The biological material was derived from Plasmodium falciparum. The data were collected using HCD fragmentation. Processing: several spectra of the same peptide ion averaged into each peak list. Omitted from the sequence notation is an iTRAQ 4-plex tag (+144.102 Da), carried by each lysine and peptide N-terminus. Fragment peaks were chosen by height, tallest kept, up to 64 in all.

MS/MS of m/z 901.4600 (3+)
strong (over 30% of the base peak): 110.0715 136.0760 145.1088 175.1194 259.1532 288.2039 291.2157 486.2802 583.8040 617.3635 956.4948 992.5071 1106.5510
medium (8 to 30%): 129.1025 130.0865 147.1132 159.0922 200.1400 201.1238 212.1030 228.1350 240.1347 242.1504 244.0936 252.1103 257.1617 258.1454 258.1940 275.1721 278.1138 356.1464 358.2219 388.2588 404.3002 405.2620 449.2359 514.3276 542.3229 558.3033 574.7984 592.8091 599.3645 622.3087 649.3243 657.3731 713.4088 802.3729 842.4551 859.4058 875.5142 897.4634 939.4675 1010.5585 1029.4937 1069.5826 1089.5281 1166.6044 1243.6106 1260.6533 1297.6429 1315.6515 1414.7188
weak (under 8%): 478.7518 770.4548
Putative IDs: {"NVQLNENIYNLHNPYDTVEIR": "99%"}
Modified residues: only the fixed ones | Elemental formula: C116[13C]3H184N33[15N]O38 | Monoisotopic mass: 2701.3582 Da | Matched intensity: 59% | Backbone bonds with an ion: 14 of 20 | Order not shown by the fragments: Y9-L11, P14-D16, T17-E19
Peak identities:
110.0715,imm. H
136.0760,imm. Y
145.1088,intact tag
175.1194,y1
200.1400,internal VQ-CO
201.1238,internal TV
212.1030,internal NP
228.1350,internal VQ
242.1504,internal QL
244.0936,internal NE
252.1103,internal HN
259.1532,b1
278.1138,internal YN
288.2039,y2
358.2219,b2
486.2802,b3
599.3645,b4
617.3635,y5
622.3087,y10++
713.4088,b5
842.4551,b6
939.4675,b7-NH3
956.4948,b7
992.5071,y8
1069.5826,b8
1089.5281,y9-NH3
1106.5510,y9
1243.6106,y10